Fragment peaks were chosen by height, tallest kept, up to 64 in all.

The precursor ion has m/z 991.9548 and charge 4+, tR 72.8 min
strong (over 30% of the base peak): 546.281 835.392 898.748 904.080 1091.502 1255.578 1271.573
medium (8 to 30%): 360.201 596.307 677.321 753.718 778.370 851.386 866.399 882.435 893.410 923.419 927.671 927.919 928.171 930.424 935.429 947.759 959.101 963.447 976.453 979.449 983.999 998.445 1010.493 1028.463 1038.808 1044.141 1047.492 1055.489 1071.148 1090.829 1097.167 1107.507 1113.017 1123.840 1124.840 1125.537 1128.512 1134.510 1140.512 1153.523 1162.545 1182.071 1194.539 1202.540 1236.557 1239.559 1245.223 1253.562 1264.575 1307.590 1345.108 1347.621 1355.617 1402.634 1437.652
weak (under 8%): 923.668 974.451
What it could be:
- VSAPPGSSAQQNM[Oxidation]PPQMMGGPIQASAEVAQQGTMWQGR plus a potassium ion in place of a proton (+37.956 Da), site not determined (very low, 25%)
- VSAPPGSSAQQNMPPQMM[Oxidation]GGPIQASAEVAQQGTMWQGR and a potassium ion in place of a proton (+37.956 Da), position not fixed by the fragments (very low, 10%)
- VSAPPGSSAQQNMPPQM[Oxidation]MGGPIQASAEVAQQGTMWQGR, carrying a potassium ion in place of a proton (+37.956 Da) at an undetermined site (very low, 5%)
Fragment assignments (best match): 360.201 y3, 546.281 y4, 677.321 y5, 778.370 y6, 835.392 y7, 963.447 y8, 1091.502 y9, 1162.545 y10, 1055.489 y20(2+), 927.671 y35(4+), 596.307 b7, 882.435 b10, 1010.493 b11, 1271.573 b13, 1107.507 b12-NH3, 1253.562 b13-H2O, 927.919 y35(4+) M+1, 928.171 y35(4+) M+2

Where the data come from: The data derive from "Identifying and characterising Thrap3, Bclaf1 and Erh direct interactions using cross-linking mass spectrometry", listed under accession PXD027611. The specimen is from Mus musculus. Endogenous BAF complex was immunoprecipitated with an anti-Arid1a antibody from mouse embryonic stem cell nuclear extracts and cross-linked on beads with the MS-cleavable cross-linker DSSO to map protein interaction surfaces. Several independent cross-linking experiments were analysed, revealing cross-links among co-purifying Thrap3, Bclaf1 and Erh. Enzyme used for proteolysis: trypsin. The measurements used Orbitrap Fusion Lumos as the mass spectrometer and CID for fragmentation.